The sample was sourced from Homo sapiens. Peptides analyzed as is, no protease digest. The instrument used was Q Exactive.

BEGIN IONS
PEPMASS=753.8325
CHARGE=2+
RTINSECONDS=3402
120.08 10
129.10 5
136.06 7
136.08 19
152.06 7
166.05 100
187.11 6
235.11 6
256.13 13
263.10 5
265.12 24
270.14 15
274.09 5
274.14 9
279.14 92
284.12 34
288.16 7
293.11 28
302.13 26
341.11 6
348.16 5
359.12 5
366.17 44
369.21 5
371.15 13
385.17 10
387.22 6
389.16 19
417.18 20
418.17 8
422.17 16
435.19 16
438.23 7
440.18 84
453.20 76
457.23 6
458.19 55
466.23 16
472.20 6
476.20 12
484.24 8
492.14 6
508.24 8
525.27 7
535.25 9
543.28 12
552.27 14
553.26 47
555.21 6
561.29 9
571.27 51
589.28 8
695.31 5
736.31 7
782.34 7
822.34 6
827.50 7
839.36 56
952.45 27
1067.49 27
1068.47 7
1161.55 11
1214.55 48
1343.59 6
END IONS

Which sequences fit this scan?
YEFDLGSDRNGSF [0.99]

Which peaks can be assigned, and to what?
b3 (440.18), y8 (839.36), y11 (1214.55), b2 (293.11), y9 (952.45), y10 (1067.49), a2 (265.12), immonium Y (136.08), b3-H2O (422.17), immonium F (120.08), y7 (782.34), y12 (1343.59), y8-NH3 (822.34), y2-H2O (235.11), b4 (555.21), y6 (695.31), y6(2+) (348.16)